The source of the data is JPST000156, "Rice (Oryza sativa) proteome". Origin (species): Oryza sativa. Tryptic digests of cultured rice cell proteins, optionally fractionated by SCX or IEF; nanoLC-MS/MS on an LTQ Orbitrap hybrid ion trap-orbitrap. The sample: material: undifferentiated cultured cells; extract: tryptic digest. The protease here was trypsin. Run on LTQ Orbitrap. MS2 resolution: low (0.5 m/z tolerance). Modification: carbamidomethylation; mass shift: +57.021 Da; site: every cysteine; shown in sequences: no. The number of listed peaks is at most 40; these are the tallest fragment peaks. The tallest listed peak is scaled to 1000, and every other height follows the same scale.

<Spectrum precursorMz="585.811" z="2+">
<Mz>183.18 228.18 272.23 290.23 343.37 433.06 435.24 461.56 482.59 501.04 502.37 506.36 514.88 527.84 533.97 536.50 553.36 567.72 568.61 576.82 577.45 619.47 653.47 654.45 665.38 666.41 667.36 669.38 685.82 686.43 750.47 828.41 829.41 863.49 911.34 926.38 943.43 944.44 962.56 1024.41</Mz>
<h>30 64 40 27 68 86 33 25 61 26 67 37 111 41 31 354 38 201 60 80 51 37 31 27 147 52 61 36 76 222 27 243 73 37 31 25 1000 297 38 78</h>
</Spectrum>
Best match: VKDYYNQLK
Reliability: near certain, 99%
Runners-up: -
Modified residues: none | Matched intensity: 63% | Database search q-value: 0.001 | Precursor neutral mass: 1169.607 Da | Residues whose order the peaks leave open: N6-Q7
Fragment assignments: 502.37 = y4, 665.38 = y5, 828.41 = y6, 943.43 = y7, 536.50 = y8^2+, 228.18 = b2, 506.36 = b4, 669.38 = b5, 911.34 = b7, 1024.41 = b8, 926.38 = y7-17, 576.82 = prec-18^2+, 666.41 = y5 13C, 829.41 = y6 13C, 944.44 = y7 13C